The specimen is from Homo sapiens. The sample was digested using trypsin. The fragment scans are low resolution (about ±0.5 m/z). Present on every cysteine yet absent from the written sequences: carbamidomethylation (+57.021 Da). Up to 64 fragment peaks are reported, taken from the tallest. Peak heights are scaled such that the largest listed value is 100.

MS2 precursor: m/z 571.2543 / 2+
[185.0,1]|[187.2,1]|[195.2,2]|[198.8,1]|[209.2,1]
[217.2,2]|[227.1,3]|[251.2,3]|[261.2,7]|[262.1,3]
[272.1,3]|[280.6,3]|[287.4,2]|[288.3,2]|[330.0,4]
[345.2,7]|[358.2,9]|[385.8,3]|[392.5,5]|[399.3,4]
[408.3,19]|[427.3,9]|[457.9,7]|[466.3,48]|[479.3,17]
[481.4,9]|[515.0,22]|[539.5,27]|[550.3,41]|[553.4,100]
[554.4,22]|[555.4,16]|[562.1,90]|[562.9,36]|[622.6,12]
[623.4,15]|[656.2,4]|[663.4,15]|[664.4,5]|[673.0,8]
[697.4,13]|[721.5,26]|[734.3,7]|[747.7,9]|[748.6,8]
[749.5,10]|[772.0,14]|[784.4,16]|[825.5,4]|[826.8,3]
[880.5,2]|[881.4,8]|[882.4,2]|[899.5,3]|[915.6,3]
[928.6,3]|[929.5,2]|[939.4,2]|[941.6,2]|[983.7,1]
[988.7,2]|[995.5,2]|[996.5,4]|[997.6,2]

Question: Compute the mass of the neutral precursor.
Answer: By the relation M = (m/z − 1.00728) × 2, M is 1140.494 Da.

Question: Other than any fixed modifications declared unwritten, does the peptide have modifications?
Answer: Yes. Modification(s): cyclisation to pyroglutamate on the N-terminus, oxidation on M5 and oxidation on M8.

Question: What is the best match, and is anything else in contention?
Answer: (-17.03)-QVFSM(+15.99)AAM(+15.99)NK [0.99]

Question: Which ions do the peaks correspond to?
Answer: 261.2 (y2); 358.2 (b3); 408.3 (y3); 427.3 (b4-H2O); 466.3 (y8++); 479.3 (y4); 550.3 (y5); 562.1 (parent-H2O++); 663.4 (b6); 664.4 (b6 13C); 697.4 (y6); 734.3 (b7); 784.4 (y7); 881.4 (b8); 882.4 (b8 13C); 995.5 (b9)